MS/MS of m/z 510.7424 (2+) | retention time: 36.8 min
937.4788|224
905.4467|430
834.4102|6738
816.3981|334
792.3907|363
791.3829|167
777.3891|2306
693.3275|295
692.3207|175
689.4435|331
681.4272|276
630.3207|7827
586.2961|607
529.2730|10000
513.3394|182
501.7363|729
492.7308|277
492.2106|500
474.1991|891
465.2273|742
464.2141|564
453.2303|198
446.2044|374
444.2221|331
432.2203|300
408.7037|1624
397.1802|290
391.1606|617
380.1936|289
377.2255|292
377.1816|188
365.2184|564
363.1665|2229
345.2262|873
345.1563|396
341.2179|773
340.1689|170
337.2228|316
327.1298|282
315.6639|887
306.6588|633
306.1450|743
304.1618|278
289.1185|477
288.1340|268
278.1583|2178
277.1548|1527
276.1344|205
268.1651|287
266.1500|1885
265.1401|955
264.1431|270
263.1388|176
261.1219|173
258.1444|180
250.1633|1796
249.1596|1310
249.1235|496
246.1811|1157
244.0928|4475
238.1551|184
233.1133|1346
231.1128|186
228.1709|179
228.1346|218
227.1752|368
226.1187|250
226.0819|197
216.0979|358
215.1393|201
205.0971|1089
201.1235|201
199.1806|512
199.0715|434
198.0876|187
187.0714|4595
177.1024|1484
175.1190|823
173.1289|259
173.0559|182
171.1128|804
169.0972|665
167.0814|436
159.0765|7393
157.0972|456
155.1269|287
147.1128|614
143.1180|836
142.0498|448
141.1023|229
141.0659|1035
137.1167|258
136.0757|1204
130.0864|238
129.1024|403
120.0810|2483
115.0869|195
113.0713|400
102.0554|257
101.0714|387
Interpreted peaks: 529.2730 -> y4+, 630.3207 -> y5+, 159.0765 -> a2+, 834.4102 -> y7+, 187.0714 -> b2+, 244.0928 -> b3+, 120.0810 -> F immonium, 777.3891 -> y6+, 363.1665 -> a4+, 408.7037 -> y7-H2O++, 177.1024 -> internal GF-CO, 205.0971 -> internal GF, 265.1401 -> y4++, 474.1991 -> b5-H2O+, 315.6639 -> y5++, 175.1190 -> y1+, 306.1450 -> internal GFT, 501.7363 -> precursor-H2O++, 306.6588 -> y5-H2O++, 391.1606 -> b4+, 464.2141 -> a5+, 492.2106 -> b5+, 249.1235 -> internal FT, 905.4467 -> y8+, 101.0714 -> Q immonium, 216.0979 -> a3+, 816.3981 -> y7-H2O+, 444.2221 -> y8-H2O++, 432.2203 -> y3+, 380.1936 -> y6-H2O++, 304.1618 -> y2+, 288.1340 -> internal GFT-H2O, 102.0554 -> E immonium, 226.1187 -> internal PQ, 276.1344 -> internal AGF, 453.2303 -> y8++, 226.0819 -> b3-H2O+, 377.1816 -> internal AGFT, 231.1128 -> internal FT-H2O
Potential peptides:
1) N[Deamidated]AGFTPQER, probability 0.99
PTMs: deamidation on N1; Molecular formula: C43H65N13O16; Calculated mass: 1019.4672 Da; Precursor error: +3.0 ppm; Intensity explained: 67%; Measured neutral mass: 1019.470 Da; Residues whose order the peaks leave open: none

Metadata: Sample origin: Homo sapiens. Sample conditions: material: cells; strain: 143B.TK- and its rho0 derivative (mixed); method: SILAC labelling, Q Exactive; silac mix: rho0 cells versus parental 143B.TK- cells. Cleaved with trypsin. Fragmentation | HCD.